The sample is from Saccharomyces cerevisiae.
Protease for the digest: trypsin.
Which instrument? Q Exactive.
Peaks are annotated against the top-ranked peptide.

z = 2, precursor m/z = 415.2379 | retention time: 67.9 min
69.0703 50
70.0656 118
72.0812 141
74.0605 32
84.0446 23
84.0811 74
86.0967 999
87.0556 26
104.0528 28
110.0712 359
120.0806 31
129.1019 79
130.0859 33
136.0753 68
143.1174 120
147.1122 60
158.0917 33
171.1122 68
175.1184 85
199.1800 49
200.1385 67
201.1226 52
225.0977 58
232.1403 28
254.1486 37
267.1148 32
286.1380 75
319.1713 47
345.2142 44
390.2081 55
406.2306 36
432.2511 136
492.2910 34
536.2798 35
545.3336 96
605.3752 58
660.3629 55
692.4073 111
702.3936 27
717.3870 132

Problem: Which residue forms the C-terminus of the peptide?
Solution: R, arginine.

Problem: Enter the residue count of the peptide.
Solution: A total of 7 residues.

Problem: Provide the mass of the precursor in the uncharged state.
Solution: Multiplying (m/z − 1.00728) by 2 gives a neutral mass of 828.461 Da.

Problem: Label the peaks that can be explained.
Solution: 175.1184 = y(1), 232.1403 = y(2), 492.2910 = y(4), 605.3752 = y(5), 692.4073 = y(6), 225.0977 = b(2), 158.0917 = y(1)-NH3, 406.2306 = p-H2O²⁺, 201.1226 = internal SL, 86.0967 = imm L/I, 110.0712 = imm H, 120.0806 = imm F

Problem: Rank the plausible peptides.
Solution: {"HSLLFGR": "secure"}